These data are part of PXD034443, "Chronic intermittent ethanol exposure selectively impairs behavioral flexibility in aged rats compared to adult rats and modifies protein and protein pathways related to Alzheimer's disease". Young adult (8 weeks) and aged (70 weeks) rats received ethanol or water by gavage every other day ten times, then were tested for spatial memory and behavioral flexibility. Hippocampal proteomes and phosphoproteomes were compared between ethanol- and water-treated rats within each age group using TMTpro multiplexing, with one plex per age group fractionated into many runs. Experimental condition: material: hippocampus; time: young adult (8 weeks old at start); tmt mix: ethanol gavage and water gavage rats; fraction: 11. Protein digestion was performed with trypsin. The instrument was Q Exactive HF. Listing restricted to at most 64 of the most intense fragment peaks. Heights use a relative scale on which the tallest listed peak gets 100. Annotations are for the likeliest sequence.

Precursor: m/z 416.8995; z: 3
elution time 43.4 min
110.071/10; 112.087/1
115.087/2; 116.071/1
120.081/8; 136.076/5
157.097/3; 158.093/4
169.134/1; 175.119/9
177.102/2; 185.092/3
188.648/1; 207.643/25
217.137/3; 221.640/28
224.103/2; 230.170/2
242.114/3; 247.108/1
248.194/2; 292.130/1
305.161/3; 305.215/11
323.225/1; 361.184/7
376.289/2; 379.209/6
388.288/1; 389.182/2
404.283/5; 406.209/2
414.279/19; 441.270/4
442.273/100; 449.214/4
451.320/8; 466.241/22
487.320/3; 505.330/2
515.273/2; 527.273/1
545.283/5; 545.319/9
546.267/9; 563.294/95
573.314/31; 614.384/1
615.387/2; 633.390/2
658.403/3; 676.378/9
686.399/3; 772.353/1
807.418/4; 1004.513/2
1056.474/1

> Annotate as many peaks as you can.
y1 +R 175.12
y3 +GF 379.21
y4 +S 466.24
y5 +P 563.29
y6 +L 676.38
y7 +M 807.42
b1 +[TMTpro]-H 442.27
b1 2+ 221.64
b2 +M 573.31
b3 +L 686.40
y1-NH3 158.09
y2-NH3 305.16
y4-NH3 449.21
y5-H2O 545.28
y5-NH3 546.27
a1 414.28
a2 545.32
a3 658.40
int(PS-CO) 157.10
int(PS) 185.09
int(PSG-H2O) 224.10
int(PSG) 242.11
int(SGF) 292.13
int(PSGF) 389.18
immonium H 110.07
immonium R-NH3 112.09
immonium F 120.08
intact tag 305.22

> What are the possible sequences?
[TMTpro]-HMLPSGFR
Conf.: high